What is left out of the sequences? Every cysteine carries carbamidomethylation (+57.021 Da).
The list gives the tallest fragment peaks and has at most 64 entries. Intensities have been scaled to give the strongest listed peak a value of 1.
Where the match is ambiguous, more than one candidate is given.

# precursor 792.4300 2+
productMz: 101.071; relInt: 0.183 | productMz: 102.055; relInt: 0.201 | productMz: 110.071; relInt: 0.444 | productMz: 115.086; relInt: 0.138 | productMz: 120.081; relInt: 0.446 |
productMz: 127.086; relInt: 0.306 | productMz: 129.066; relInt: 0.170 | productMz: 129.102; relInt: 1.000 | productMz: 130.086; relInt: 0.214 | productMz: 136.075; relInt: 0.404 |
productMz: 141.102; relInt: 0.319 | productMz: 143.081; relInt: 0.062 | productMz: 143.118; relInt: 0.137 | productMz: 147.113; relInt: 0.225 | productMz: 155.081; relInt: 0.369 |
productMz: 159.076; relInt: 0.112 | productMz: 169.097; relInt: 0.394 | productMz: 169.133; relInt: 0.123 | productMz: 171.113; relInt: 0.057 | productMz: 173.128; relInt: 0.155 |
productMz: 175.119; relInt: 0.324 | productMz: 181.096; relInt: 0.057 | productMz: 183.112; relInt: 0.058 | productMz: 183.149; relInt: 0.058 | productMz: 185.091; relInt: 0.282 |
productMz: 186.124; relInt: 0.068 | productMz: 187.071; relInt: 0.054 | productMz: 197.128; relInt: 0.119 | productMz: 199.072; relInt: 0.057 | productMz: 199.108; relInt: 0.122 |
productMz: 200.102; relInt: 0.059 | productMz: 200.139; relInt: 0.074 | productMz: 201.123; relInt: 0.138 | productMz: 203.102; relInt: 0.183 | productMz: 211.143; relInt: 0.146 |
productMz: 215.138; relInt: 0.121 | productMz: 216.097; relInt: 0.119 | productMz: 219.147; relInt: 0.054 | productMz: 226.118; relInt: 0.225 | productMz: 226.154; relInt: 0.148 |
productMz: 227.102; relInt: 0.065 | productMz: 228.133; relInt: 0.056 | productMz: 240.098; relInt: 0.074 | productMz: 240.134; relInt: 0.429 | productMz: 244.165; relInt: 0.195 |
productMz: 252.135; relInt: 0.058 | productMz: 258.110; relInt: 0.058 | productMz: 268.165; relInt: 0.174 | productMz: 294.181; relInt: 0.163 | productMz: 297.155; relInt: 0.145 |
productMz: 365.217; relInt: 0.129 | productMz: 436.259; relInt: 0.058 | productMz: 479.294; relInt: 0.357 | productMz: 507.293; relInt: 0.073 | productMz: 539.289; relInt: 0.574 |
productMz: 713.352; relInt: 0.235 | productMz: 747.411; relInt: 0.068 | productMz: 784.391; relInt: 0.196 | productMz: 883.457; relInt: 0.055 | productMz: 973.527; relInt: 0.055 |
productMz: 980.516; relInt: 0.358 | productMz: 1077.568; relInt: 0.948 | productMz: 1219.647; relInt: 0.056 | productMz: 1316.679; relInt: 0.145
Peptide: GPLPAAPPVAPERQPS (confidence 99%)
Modifications: none; Chemical formula: C71H114N20O21; From protein: Reticulon-4 (RTN4, Q9NQC3); Position in protein: 92-107; Taxon: Homo sapiens; Precursor neutral mass: 1582.845 Da; Order not fixed by the main ion series: G1-P2, P11-Q14, P15-S16
Ions assigned: y2 = 203.10 | y6 = 713.35 | y7 = 784.39 | y8 = 883.46 | y9 = 980.52 | y10 = 1077.57 | y10 2+ = 539.29 | y12 = 1219.65 | y13 = 1316.68 | b2 = 155.08 | b3 = 268.17 | b4 = 365.22 | b5 = 436.26 | b6 = 507.29 | y2-H2O = 185.09 | a2 = 127.09 | a6 = 479.29 | internal-PAA = 240.13 | internal-PPV = 294.18 | Q immonium = 101.07 | E immonium = 102.06

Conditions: The origin of the sample is Homo sapiens. Systematic proteome study of the inflammatory response of primary human endothelial cells and fibroblasts stimulated with interleukin 1-beta, with cells fractionated into secreted, cytoplasmic and nuclear proteins. This dataset holds the cytoplasmic fraction of stimulated umbilical vein endothelial cells only; unstimulated controls are in a separate dataset. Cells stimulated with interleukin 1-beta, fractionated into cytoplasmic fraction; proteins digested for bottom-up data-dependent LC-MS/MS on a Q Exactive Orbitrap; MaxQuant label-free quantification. Fragmentation by HCD.